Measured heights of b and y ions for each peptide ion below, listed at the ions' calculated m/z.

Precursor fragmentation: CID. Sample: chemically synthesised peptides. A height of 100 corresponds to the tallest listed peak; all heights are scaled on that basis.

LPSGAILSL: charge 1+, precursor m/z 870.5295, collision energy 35
(298.176 3) b3
(332.218 1) y3
(355.198 8) b4
(426.235 44) b5
(445.302 2) y4
(516.339 1) y5
(539.319 100) b6
(573.361 1) y6
(652.403 69) b7
(660.393 3) y7
(739.435 53) b8
(757.445 23) y8

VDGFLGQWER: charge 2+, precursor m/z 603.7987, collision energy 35
(175.119 2) y1
(215.103 6) b2
(272.124 5) b3
(304.162 6) y2
(338.164 1) y5(2+)
(394.706 3) y6(2+)
(419.193 9) b4
(468.240 1) y7(2+)
(490.241 20) y3
(496.751 13) y8(2+)
(532.277 21) b5
(554.265 4) y9(2+)
(589.298 3) b6
(618.299 8) y4
(675.321 100) y5
(717.357 6) b7
(788.405 56) y6
(903.436 4) b8
(935.473 5) y7
(992.495 18) y8
(1032.479 4) b9
(1107.522 3) y9

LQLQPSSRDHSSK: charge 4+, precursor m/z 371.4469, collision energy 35
(147.113 1) y1
(161.092 1) y3(2+)
(229.622 2) y4(2+)
(234.145 3) y2
(242.150 56) b2
(243.793 1) y6(3+)
(287.135 5) y5(2+)
(321.177 3) y3
(334.165 40) y9(3+)
(355.234 18) b3
(365.186 25) y6(2+)
(376.851 1) y10(3+)
(388.204 4) b10(3+)
(408.702 39) y7(2+)
(414.546 58) y11(3+)
(417.214 1) b11(3+)
(446.225 13) b12(3+)
(452.218 16) y8(2+)
(457.232 13) y12(3+)
(458.236 4) y4
(483.293 9) b4
(500.744 100) y9(2+)
(513.272 1) b9(2+)
(564.773 2) y10(2+)
(573.263 4) y5
(580.345 1) b5
(581.802 1) b10(2+)
(625.318 1) b11(2+)
(667.377 1) b6
(816.396 1) y7